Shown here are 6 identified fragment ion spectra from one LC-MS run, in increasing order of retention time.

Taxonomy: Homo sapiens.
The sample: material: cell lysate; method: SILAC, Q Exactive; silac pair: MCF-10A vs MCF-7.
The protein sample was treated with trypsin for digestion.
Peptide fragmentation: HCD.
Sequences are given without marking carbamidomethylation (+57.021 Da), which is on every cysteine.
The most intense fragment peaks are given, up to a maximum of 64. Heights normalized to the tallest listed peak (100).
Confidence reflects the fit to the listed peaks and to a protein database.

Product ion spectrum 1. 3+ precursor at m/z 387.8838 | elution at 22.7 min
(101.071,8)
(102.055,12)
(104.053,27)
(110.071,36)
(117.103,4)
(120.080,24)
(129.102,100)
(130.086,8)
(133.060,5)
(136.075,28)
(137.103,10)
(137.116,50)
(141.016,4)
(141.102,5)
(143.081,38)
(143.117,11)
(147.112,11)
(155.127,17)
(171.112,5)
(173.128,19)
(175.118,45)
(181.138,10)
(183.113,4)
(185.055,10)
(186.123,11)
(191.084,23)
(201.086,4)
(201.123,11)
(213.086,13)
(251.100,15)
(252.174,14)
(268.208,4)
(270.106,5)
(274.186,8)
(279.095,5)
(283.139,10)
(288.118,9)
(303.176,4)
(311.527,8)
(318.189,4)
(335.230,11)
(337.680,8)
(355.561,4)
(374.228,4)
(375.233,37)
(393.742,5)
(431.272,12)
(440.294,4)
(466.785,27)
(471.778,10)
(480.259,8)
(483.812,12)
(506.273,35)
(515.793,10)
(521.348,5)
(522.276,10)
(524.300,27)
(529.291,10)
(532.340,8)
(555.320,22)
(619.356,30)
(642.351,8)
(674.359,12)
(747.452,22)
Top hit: NN[Deamidated]GKKLMTVR - confident, 98%
Error: -3.4 ppm
Source protein: Small ribosomal subunit protein uS7 (RPS5, P46782)
Annotation:
(101.071,8) "unknown"
(102.055,12) "unknown"
(104.053,27) "imm. M"
(110.071,36) "unknown"
(117.103,4) "unknown"
(120.080,24) "unknown"
(129.102,100) "unknown"
(130.086,8) "unknown"
(133.060,5) "unknown"
(136.075,28) "unknown"
(137.103,10) "unknown"
(137.116,50) "unknown"
(141.016,4) "unknown"
(141.102,5) "unknown"
(143.081,38) "unknown"
(143.117,11) "unknown"
(147.112,11) "unknown"
(155.127,17) "unknown"
(171.112,5) "unknown"
(173.128,19) "unknown"
(175.118,45) "y(1)"
(181.138,10) "unknown"
(183.113,4) "unknown"
(185.055,10) "unknown"
(186.123,11) "unknown"
(191.084,23) "unknown"
(201.086,4) "unknown"
(201.123,11) "unknown"
(213.086,13) "unknown"
(251.100,15) "unknown"
(252.174,14) "unknown"
(268.208,4) "unknown"
(270.106,5) "unknown"
(274.186,8) "y(2)"
(279.095,5) "unknown"
(283.139,10) "unknown"
(288.118,9) "unknown"
(303.176,4) "unknown"
(311.527,8) "y(8)³⁺"
(318.189,4) "unknown"
(335.230,11) "unknown"
(337.680,8) "unknown"
(355.561,4) "unknown"
(374.228,4) "y(6)²⁺"
(375.233,37) "y(3)"
(393.742,5) "unknown"
(431.272,12) "unknown"
(440.294,4) "unknown"
(466.785,27) "y(8)²⁺"
(471.778,10) "unknown"
(480.259,8) "unknown"
(483.812,12) "unknown"
(506.273,35) "y(4)"
(515.793,10) "unknown"
(521.348,5) "unknown"
(522.276,10) "unknown"
(524.300,27) "y(9)²⁺"
(529.291,10) "unknown"
(532.340,8) "unknown"
(555.320,22) "unknown"
(619.356,30) "y(5)"
(642.351,8) "unknown"
(674.359,12) "unknown"
(747.452,22) "y(6)"

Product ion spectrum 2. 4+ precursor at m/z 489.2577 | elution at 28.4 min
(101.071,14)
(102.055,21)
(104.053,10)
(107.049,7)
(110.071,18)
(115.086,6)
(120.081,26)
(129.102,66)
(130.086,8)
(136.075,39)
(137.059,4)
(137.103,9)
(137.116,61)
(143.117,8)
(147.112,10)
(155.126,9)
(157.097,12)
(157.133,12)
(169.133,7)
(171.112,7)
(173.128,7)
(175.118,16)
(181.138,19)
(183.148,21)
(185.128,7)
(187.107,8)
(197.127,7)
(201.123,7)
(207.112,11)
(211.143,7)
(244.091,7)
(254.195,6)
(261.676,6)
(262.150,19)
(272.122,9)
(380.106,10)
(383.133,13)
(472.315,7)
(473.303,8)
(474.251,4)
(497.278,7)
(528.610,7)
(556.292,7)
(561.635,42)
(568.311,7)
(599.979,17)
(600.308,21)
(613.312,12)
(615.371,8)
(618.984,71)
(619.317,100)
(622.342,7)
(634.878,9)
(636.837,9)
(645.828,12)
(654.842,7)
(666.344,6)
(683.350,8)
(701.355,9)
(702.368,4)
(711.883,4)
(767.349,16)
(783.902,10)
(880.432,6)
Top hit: VGDVYIPRDRYTKESR - fairly confident, 90%
Error: -2.6 ppm
Source protein: Serine/arginine-rich splicing factor 2 (SRSF2, Q01130)
Annotation:
(101.071,14) "unknown"
(102.055,21) "imm. E"
(104.053,10) "unknown"
(107.049,7) "unknown"
(110.071,18) "unknown"
(115.086,6) "unknown"
(120.081,26) "unknown"
(129.102,66) "a(2)"
(130.086,8) "unknown"
(136.075,39) "imm. Y"
(137.059,4) "unknown"
(137.103,9) "unknown"
(137.116,61) "unknown"
(143.117,8) "unknown"
(147.112,10) "unknown"
(155.126,9) "unknown"
(157.097,12) "b(2)"
(157.133,12) "unknown"
(169.133,7) "unknown"
(171.112,7) "unknown"
(173.128,7) "unknown"
(175.118,16) "y(1)"
(181.138,19) "unknown"
(183.148,21) "unknown"
(185.128,7) "unknown"
(187.107,8) "unknown"
(197.127,7) "unknown"
(201.123,7) "unknown"
(207.112,11) "unknown"
(211.143,7) "unknown"
(244.091,7) "unknown"
(254.195,6) "unknown"
(261.676,6) "unknown"
(262.150,19) "y(2)"
(272.122,9) "b(3)"
(380.106,10) "unknown"
(383.133,13) "unknown"
(472.315,7) "unknown"
(473.303,8) "unknown"
(474.251,4) "unknown"
(497.278,7) "unknown"
(528.610,7) "y(12)³⁺"
(556.292,7) "unknown"
(561.635,42) "y(13)³⁺"
(568.311,7) "unknown"
(599.979,17) "y(14)³⁺"
(600.308,21) "y(14)³⁺ iso1"
(613.312,12) "unknown"
(615.371,8) "unknown"
(618.984,71) "y(15)³⁺"
(619.317,100) "y(15)³⁺ iso1"
(622.342,7) "unknown"
(634.878,9) "unknown"
(636.837,9) "unknown"
(645.828,12) "y(10)-NH3²⁺"
(654.842,7) "unknown"
(666.344,6) "unknown"
(683.350,8) "unknown"
(701.355,9) "unknown"
(702.368,4) "y(11)-NH3²⁺"
(711.883,4) "unknown"
(767.349,16) "unknown"
(783.902,10) "y(12)-NH3²⁺"
(880.432,6) "unknown"

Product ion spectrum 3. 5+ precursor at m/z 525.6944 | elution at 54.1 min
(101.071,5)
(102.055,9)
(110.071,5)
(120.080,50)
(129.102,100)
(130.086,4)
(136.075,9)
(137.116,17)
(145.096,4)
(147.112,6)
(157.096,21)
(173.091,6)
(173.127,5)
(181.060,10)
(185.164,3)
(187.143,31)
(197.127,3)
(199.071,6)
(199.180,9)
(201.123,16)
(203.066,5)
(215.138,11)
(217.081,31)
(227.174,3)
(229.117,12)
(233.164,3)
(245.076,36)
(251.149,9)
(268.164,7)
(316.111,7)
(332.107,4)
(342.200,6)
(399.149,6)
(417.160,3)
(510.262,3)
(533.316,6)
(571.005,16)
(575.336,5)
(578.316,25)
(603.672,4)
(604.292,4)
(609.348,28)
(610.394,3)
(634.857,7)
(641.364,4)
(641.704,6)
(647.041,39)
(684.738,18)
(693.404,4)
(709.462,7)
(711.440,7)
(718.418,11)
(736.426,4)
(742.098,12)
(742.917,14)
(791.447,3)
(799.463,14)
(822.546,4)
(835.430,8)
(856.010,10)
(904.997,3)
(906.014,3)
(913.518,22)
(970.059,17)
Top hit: GVDEATIIDILTKRNNAQRQQIK - fairly confident, 90%
Error: -1.9 ppm
Source protein: Annexin A1 (ANXA1, P04083)
Annotation:
(101.071,5) "imm. Q"
(102.055,9) "imm. E"
(110.071,5) "unknown"
(120.080,50) "unknown"
(129.102,100) "a(2)"
(130.086,4) "y(1)-NH3"
(136.075,9) "unknown"
(137.116,17) "unknown"
(145.096,4) "internal AT-CO"
(147.112,6) "y(1)"
(157.096,21) "b(2)"
(173.091,6) "internal AT"
(173.127,5) "unknown"
(181.060,10) "unknown"
(185.164,3) "unknown"
(187.143,31) "internal TI-CO"
(197.127,3) "internal TI-H2O"
(199.071,6) "unknown"
(199.180,9) "internal II-CO"
(201.123,16) "internal ID-CO"
(203.066,5) "unknown"
(215.138,11) "internal TI"
(217.081,31) "internal DE-CO"
(227.174,3) "internal II"
(229.117,12) "internal ID"
(233.164,3) "unknown"
(245.076,36) "internal DE"
(251.149,9) "unknown"
(268.164,7) "unknown"
(316.111,7) "internal DEA"
(332.107,4) "unknown"
(342.200,6) "internal IID"
(399.149,6) "unknown"
(417.160,3) "internal DEAT"
(510.262,3) "unknown"
(533.316,6) "y(13)³⁺"
(571.005,16) "y(14)³⁺"
(575.336,5) "unknown"
(578.316,25) "unknown"
(603.672,4) "unknown"
(604.292,4) "unknown"
(609.348,28) "y(15)³⁺"
(610.394,3) "unknown"
(634.857,7) "unknown"
(641.364,4) "unknown"
(641.704,6) "unknown"
(647.041,39) "y(16)³⁺"
(684.738,18) "y(17)³⁺"
(693.404,4) "unknown"
(709.462,7) "unknown"
(711.440,7) "unknown"
(718.418,11) "y(18)³⁺"
(736.426,4) "unknown"
(742.098,12) "y(19)³⁺"
(742.917,14) "y(12)²⁺"
(791.447,3) "unknown"
(799.463,14) "y(13)²⁺"
(822.546,4) "unknown"
(835.430,8) "unknown"
(856.010,10) "y(14)²⁺"
(904.997,3) "y(15)-NH3²⁺"
(906.014,3) "unknown"
(913.518,22) "y(15)²⁺"
(970.059,17) "y(16)²⁺"

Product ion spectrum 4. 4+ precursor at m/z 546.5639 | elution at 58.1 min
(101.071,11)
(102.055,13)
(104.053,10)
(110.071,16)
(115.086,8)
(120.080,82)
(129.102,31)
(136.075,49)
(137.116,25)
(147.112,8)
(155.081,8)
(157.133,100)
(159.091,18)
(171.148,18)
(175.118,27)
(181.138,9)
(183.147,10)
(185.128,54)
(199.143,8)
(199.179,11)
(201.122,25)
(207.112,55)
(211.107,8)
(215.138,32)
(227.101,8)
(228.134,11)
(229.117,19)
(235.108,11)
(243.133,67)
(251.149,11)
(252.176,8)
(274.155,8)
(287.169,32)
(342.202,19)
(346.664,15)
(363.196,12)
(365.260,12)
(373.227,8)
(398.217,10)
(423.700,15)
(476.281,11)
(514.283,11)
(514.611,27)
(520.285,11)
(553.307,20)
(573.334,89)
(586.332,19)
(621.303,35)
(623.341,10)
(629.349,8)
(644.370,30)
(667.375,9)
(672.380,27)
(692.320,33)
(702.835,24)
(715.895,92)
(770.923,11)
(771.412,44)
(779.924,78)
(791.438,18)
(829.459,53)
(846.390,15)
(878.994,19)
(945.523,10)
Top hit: ALLEVVQSGGKNIELAVMRR - fairly confident, 90%
Error: +0.4 ppm
Source protein: Proteasome subunit alpha type-7 (PSMA7, O14818)
Annotation:
(101.071,11) "imm. Q"
(102.055,13) "imm. E"
(104.053,10) "imm. M"
(110.071,16) "unknown"
(115.086,8) "unknown"
(120.080,82) "unknown"
(129.102,31) "unknown"
(136.075,49) "unknown"
(137.116,25) "unknown"
(147.112,8) "unknown"
(155.081,8) "unknown"
(157.133,100) "a(2)"
(159.091,18) "unknown"
(171.148,18) "unknown"
(175.118,27) "y(1)"
(181.138,9) "unknown"
(183.147,10) "unknown"
(185.128,54) "b(2)"
(199.143,8) "unknown"
(199.179,11) "unknown"
(201.122,25) "unknown"
(207.112,55) "unknown"
(211.107,8) "unknown"
(215.138,32) "unknown"
(227.101,8) "unknown"
(228.134,11) "unknown"
(229.117,19) "unknown"
(235.108,11) "unknown"
(243.133,67) "unknown"
(251.149,11) "unknown"
(252.176,8) "unknown"
(274.155,8) "unknown"
(287.169,32) "unknown"
(342.202,19) "internal LEV"
(346.664,15) "unknown"
(363.196,12) "unknown"
(365.260,12) "unknown"
(373.227,8) "y(6)²⁺"
(398.217,10) "unknown"
(423.700,15) "unknown"
(476.281,11) "unknown"
(514.283,11) "unknown"
(514.611,27) "unknown"
(520.285,11) "y(14)³⁺"
(553.307,20) "y(15)³⁺"
(573.334,89) "unknown"
(586.332,19) "y(16)³⁺"
(621.303,35) "unknown"
(623.341,10) "unknown"
(629.349,8) "y(17)³⁺"
(644.370,30) "unknown"
(667.375,9) "unknown"
(672.380,27) "y(12)²⁺"
(692.320,33) "unknown"
(702.835,24) "unknown"
(715.895,92) "y(13)²⁺"
(770.923,11) "y(14)-H2O²⁺"
(771.412,44) "y(14)-NH3²⁺"
(779.924,78) "y(14)²⁺"
(791.438,18) "unknown"
(829.459,53) "y(15)²⁺"
(846.390,15) "unknown"
(878.994,19) "y(16)²⁺"
(945.523,10) "unknown"

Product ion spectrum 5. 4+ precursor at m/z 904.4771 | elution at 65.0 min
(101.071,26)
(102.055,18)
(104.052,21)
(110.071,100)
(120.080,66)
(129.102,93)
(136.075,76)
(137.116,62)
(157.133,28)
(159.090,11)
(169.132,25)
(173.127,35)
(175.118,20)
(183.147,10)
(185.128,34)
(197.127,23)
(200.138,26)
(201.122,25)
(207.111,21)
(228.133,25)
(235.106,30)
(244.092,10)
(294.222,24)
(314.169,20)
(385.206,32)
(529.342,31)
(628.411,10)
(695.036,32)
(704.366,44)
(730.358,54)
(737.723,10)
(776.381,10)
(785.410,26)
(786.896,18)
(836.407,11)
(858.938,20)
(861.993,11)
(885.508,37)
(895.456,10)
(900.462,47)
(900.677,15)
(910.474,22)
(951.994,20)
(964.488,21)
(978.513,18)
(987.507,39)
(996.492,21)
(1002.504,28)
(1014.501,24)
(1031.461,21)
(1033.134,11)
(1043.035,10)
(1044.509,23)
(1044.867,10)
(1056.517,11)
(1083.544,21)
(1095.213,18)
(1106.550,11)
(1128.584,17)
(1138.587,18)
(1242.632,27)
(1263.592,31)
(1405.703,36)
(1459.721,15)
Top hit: ALEAVKLAIEAGFHHIDSAHVYNNEEQVGLAIR - fairly confident, 90%
Error: +4.2 ppm
Source protein: Aldo-keto reductase family 1 member C2 (AKR1C2, P52895)
Annotation:
(101.071,26) "imm. Q"
(102.055,18) "imm. E"
(104.052,21) "unknown"
(110.071,100) "imm. H"
(120.080,66) "imm. F"
(129.102,93) "unknown"
(136.075,76) "imm. Y"
(137.116,62) "unknown"
(157.133,28) "a(2)"
(159.090,11) "unknown"
(169.132,25) "unknown"
(173.127,35) "unknown"
(175.118,20) "y(1)"
(183.147,10) "unknown"
(185.128,34) "b(2)"
(197.127,23) "unknown"
(200.138,26) "internal QV-CO"
(201.122,25) "unknown"
(207.111,21) "unknown"
(228.133,25) "internal QV"
(235.106,30) "unknown"
(244.092,10) "internal NE"
(294.222,24) "unknown"
(314.169,20) "b(3)"
(385.206,32) "b(4)"
(529.342,31) "y(5)"
(628.411,10) "y(6)"
(695.036,32) "unknown"
(704.366,44) "b(20)³⁺"
(730.358,54) "unknown"
(737.723,10) "unknown"
(776.381,10) "unknown"
(785.410,26) "unknown"
(786.896,18) "unknown"
(836.407,11) "unknown"
(858.938,20) "unknown"
(861.993,11) "unknown"
(885.508,37) "y(8)"
(895.456,10) "unknown"
(900.462,47) "y(16)²⁺"
(900.677,15) "unknown"
(910.474,22) "unknown"
(951.994,20) "b(18)²⁺"
(964.488,21) "unknown"
(978.513,18) "b(19)-H2O²⁺"
(987.507,39) "b(19)²⁺"
(996.492,21) "b(27)³⁺"
(1002.504,28) "unknown"
(1014.501,24) "y(18)²⁺"
(1031.461,21) "unknown"
(1033.134,11) "unknown"
(1043.035,10) "unknown"
(1044.509,23) "unknown"
(1044.867,10) "unknown"
(1056.517,11) "unknown"
(1083.544,21) "unknown"
(1095.213,18) "unknown"
(1106.550,11) "unknown"
(1128.584,17) "y(10)"
(1138.587,18) "unknown"
(1242.632,27) "y(11)"
(1263.592,31) "unknown"
(1405.703,36) "y(12)"
(1459.721,15) "unknown"

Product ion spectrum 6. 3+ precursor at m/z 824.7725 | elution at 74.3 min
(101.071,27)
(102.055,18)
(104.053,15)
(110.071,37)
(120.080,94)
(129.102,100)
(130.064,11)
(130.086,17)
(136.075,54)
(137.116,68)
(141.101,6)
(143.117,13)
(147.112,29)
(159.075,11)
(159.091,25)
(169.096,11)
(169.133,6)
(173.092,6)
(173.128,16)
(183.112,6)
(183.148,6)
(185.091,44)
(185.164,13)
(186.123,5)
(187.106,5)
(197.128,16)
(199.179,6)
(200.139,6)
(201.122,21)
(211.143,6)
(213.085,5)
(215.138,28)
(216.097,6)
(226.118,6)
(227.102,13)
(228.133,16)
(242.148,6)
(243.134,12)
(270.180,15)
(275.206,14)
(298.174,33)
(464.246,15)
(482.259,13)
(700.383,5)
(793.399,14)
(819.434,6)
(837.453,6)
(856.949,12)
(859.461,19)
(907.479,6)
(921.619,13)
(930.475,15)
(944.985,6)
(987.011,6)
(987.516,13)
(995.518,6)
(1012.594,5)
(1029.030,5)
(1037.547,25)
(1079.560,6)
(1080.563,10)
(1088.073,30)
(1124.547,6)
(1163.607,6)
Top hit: [Acetyl]-AALTTLFKYIDENQDRYIKK - fairly confident, 90%
Error: -4.2 ppm
Source protein: Cytosolic non-specific dipeptidase (CNDP2, Q96KP4)
Annotation:
(101.071,27) "imm. Q"
(102.055,18) "imm. E"
(104.053,15) "unknown"
(110.071,37) "unknown"
(120.080,94) "imm. F"
(129.102,100) "y(1)-H2O"
(130.064,11) "unknown"
(130.086,17) "y(1)-NH3"
(136.075,54) "imm. Y"
(137.116,68) "unknown"
(141.101,6) "unknown"
(143.117,13) "unknown"
(147.112,29) "y(1)"
(159.075,11) "unknown"
(159.091,25) "unknown"
(169.096,11) "unknown"
(169.133,6) "unknown"
(173.092,6) "unknown"
(173.128,16) "unknown"
(183.112,6) "unknown"
(183.148,6) "unknown"
(185.091,44) "b(2)"
(185.164,13) "unknown"
(186.123,5) "unknown"
(187.106,5) "unknown"
(197.128,16) "unknown"
(199.179,6) "unknown"
(200.139,6) "unknown"
(201.122,21) "unknown"
(211.143,6) "unknown"
(213.085,5) "unknown"
(215.138,28) "unknown"
(216.097,6) "unknown"
(226.118,6) "unknown"
(227.102,13) "unknown"
(228.133,16) "unknown"
(242.148,6) "unknown"
(243.134,12) "unknown"
(270.180,15) "a(3)"
(275.206,14) "y(2)"
(298.174,33) "b(3)"
(464.246,15) "unknown"
(482.259,13) "b(5)-H2O"
(700.383,5) "unknown"
(793.399,14) "unknown"
(819.434,6) "unknown"
(837.453,6) "unknown"
(856.949,12) "y(13)²⁺"
(859.461,19) "unknown"
(907.479,6) "unknown"
(921.619,13) "unknown"
(930.475,15) "y(14)²⁺"
(944.985,6) "unknown"
(987.011,6) "y(15)²⁺"
(987.516,13) "y(15)²⁺ iso1"
(995.518,6) "unknown"
(1012.594,5) "unknown"
(1029.030,5) "y(16)-NH3²⁺"
(1037.547,25) "y(16)²⁺"
(1079.560,6) "y(17)-NH3²⁺"
(1080.563,10) "unknown"
(1088.073,30) "y(17)²⁺"
(1124.547,6) "unknown"
(1163.607,6) "b(19)²⁺"